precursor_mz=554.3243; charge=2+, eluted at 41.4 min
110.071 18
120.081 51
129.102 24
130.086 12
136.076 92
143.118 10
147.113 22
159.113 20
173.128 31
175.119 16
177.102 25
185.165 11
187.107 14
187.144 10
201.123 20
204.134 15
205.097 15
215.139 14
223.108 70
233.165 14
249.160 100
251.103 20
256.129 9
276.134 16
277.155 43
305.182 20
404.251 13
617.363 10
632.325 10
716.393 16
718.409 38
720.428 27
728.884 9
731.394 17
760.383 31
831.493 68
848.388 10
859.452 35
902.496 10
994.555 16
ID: LYLTNVVTGK (0.99)
Formula: C51H86N12O15
Mass error: +0.4 ppm
Backbone bonds with an ion: 8 of 9
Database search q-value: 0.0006
Precursor neutral mass: 1106.634 Da
Order not fixed by the main ion series: N5-V6
Identified fragments: 129.102 -> y1-H2O+, 130.086 -> y1-NH3+, 136.076 -> immonium Y, 147.113 -> y1+, 173.128 -> int VT-CO, 187.107 -> y2-NH3+, 187.144 -> int LT-CO, 201.123 -> int VT, 204.134 -> y2+, 215.139 -> int LT, 249.160 -> a2+, 277.155 -> b2+, 305.182 -> y3+, 404.251 -> y4+, 617.363 -> y6+, 718.409 -> y7+, 831.493 -> y8+, 994.555 -> y9+

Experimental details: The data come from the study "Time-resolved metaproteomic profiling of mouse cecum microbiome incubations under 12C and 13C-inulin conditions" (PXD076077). Digestion of the proteins employed trypsin. Recorded with HCD fragmentation (instrument: Orbitrap Fusion).